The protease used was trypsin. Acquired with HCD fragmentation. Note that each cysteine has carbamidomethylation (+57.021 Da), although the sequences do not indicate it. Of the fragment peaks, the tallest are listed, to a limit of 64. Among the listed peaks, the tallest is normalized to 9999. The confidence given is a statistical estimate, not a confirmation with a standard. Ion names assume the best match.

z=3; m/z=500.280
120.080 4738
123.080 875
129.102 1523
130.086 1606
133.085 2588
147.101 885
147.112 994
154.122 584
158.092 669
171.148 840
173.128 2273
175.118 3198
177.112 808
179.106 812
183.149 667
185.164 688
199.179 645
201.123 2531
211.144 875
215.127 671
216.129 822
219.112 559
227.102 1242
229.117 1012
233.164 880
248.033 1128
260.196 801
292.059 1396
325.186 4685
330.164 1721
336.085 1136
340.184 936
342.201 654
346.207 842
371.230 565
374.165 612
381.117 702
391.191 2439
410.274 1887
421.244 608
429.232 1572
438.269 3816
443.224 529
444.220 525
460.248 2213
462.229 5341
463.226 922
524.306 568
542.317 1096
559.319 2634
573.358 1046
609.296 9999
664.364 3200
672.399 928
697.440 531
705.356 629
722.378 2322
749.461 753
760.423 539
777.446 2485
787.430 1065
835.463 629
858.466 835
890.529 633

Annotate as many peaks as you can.
120.080 immonium F, 158.092 y1-NH3, 175.118 y1, 183.149 a2, 211.144 b2, 219.112 FA internal, 227.102 PE internal, 325.186 b3, 340.184 IPE internal, 374.165 y3-NH3, 391.191 y3, 410.274 a4, 421.244 b4-NH3, 438.269 b4, 444.220 y4-H2O, 462.229 y4, 609.296 y5, 664.364 b6, 705.356 y6-NH3, 722.378 y6, 760.423 b7-NH3, 777.446 b7, 835.463 y7, 890.529 b8

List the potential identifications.
PLNIPELLFATDR [99%]
Probably mixed in: SLEVLVADLVNAQK/3 at m/z 500.29, with 147.112 y1, 201.123 b2, 330.164 b3, 346.207 y3, 429.232 b4, 460.248 y4, 542.317 b5, 559.319 y5, 672.399 y6, 787.430 y7, 858.466 y8